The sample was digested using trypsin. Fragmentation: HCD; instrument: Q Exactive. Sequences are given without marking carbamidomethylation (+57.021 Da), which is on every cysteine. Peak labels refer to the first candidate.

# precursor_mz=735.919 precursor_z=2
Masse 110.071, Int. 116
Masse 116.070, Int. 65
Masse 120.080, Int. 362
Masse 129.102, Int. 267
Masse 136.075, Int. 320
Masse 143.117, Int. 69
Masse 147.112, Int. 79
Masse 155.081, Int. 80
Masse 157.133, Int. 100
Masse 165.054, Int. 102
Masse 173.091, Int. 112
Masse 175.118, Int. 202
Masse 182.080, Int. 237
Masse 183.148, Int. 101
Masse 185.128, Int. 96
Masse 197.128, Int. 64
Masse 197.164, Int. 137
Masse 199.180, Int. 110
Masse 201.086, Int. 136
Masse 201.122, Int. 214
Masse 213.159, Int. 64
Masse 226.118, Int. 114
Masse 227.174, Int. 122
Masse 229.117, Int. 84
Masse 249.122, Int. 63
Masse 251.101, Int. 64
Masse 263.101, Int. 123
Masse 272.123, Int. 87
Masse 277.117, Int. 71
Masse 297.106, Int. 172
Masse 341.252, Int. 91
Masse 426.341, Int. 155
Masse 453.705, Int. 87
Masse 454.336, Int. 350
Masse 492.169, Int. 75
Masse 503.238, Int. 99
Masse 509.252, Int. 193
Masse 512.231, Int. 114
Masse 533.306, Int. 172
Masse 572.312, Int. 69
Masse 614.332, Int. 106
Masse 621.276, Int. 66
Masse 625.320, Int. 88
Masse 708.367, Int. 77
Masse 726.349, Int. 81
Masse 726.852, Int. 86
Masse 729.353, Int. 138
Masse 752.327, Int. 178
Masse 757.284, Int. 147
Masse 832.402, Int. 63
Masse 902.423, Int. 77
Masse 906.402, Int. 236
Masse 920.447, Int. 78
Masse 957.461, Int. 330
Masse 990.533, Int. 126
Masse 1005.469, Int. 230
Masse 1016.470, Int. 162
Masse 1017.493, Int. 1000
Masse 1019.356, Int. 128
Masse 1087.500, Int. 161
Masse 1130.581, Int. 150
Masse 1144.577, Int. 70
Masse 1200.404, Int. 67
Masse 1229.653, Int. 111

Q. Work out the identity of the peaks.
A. 136.075 (imm Y), 175.118 (y1), 341.252 (b3), 426.341 (a4), 454.336 (b4), 509.252 (y9²⁺), 708.367 (y6), 902.423 (y8-H2O), 920.447 (y8), 1017.493 (y9), 1130.581 (y10), 1229.653 (y11)

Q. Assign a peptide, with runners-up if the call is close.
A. KLVIPPDLAYGER
Estimated probability: 0.99

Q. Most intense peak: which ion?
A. m/z 1017.493 is assigned as y9, that is, the last 9 residues (PPDLAYGER), charge 1+.

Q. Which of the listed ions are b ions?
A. b3 and b4.